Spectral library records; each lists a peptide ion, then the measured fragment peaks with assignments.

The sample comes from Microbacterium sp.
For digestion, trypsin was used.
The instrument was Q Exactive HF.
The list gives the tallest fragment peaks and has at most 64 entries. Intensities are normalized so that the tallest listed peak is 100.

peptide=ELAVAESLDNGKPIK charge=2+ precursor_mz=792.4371
110.072:17
120.081:13
129.102:36 y1-H2O
143.119:17 internal AV-CO
147.113:15 y1
159.092:21
171.113:16 internal AV
175.120:39
215.138:69 a2
225.123:12 b2-H2O
232.524:11
242.150:12 internal AVA
243.134:67 b2
268.168:12
296.161:23 b3-H2O
314.171:100 b3
357.249:23 y3
367.234:12
673.328:21
971.555:44 y9
992.461:22
1100.595:17 y10
1171.638:79 y11
1270.695:17 y12
How sure: 0.99

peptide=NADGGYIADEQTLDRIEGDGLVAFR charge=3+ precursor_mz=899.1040
186.087:100 b2
230.077:11 internal DGG
242.078:16
266.077:12
278.114:13 internal GGY
283.104:20 b3-H2O
284.086:19 b3-NH3
301.114:29 b3
302.094:7
304.129:7
311.098:13
352.125:15
358.136:7 b4
365.145:14
380.120:16
393.140:18 internal DGGY
398.131:17 b5-NH3
415.157:14 b5
419.154:12
446.166:12
458.168:9
464.181:8
474.161:13
515.190:9
516.173:10
533.199:13
543.181:11
550.223:12 a6
561.194:24 b6-NH3
578.220:18 b6
616.841:20 y11(2+)
662.399:93 y6
691.307:7 b7
781.915:7
834.446:24 y8
845.950:8
909.973:20 y16(2+)
910.473:36 y16(2+) M+1
963.491:11 y9
967.488:18 y17(2+)
967.984:26 y17(2+) M+1
1003.006:57 y18(2+)
1003.505:95 y18(2+) M+1
1059.545:41 y19(2+)
1060.047:66 y19(2+) M+1
1075.533:7
1076.571:8 y10
1141.108:7
1141.582:23
1142.063:11
1170.090:25
1170.566:10
1198.118:21
1198.601:68
1232.685:10 y11
1255.622:22 y23(2+)
1256.115:57 y23(2+) M+1
1296.618:10
1343.608:11
1352.671:7
1456.692:12
1733.826:9
1734.794:10
1849.822:10
How sure: 0.99

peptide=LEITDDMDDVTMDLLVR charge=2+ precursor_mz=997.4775
169.133:9
175.119:48 y1
197.129:17
215.139:42 a2
243.134:100 b2
255.145:29
272.172:34
298.175:10
484.325:36
500.354:15 y4
613.369:12
839.465:14
847.478:43 y7
946.526:12 y8
1176.607:35 y10
1190.695:10
1307.633:25 y11
1381.732:10
1422.665:28 y12
1510.791:32
1537.701:15 y13
1638.747:42 y14
1722.973:25
How sure: 0.99

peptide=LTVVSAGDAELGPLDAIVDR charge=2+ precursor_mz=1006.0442
149.463:14
175.119:59 y1
197.128:14 b2-H2O
201.123:14 internal TV
215.138:19 b2
290.145:16 y2
296.197:88 b3-H2O
436.259:16
573.339:65 y5
898.498:24 y8
955.515:100 y9
1068.598:63 y10
1197.634:20 y11
1268.678:51 y12
1440.722:73 y14
1511.800:19
1598.797:69 y16
1841.796:15
How sure: 0.99